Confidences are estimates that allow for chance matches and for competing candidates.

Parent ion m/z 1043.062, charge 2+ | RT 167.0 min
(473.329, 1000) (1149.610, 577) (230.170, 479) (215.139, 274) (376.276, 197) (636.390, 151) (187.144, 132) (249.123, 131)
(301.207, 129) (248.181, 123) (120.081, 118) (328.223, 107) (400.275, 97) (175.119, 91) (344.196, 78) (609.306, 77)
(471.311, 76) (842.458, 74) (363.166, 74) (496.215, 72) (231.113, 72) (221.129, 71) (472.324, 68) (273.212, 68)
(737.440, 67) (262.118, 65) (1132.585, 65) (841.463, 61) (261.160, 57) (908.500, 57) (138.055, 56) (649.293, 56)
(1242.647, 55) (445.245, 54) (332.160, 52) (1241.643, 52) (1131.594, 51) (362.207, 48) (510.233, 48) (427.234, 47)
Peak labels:
m/z 376.276: y1 +K[TMT6plex]
m/z 473.329: y2 +P
m/z 636.390: y3 +Y
m/z 737.440: y4 +T
m/z 908.500: y6 +GN
m/z 1149.610: y9 +PGS
m/z 215.139: b2 +TL
m/z 328.223: b3 +L
m/z 1131.594: y9-H2O
m/z 1132.585: y9-NH3
m/z 187.144: a2
m/z 221.129: int. FT-CO
m/z 231.113: int. FT-H2O
m/z 249.123: int. FT
m/z 261.160: int. LF
m/z 262.118: int. FN
m/z 344.196: int. LFT-H2O
m/z 362.207: int. LFT
m/z 363.166: int. TFN
m/z 510.233: int. FTFN
m/z 120.081: immonium F
m/z 230.170: cleaved tag
Proposed sequence: TLLFTFNVPGSGNTYPK[TMT6plex] - very strong, 99%
Mods: a TMT 6/10/11-plex tag on K17 | Elemental formula: C95[13C]4H150N21[15N]O27 | Cleavages seen: 8 of 16 | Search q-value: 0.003 | Protein: PAT complex subunit CCDC47 (CCDC47, Q96A33) | Position in protein: 358-374 | Organism: Homo sapiens | Precursor neutral mass: 2084.109 Da | Stretches of unproven order: T1-L2, F4-V8, P9-S11, G12-N13

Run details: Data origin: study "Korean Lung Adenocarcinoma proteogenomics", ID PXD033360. Sample organism: Homo sapiens. Proteolysis was carried out with trypsin. Tandem mass spectra were obtained on Q Exactive by means of HCD fragmentation.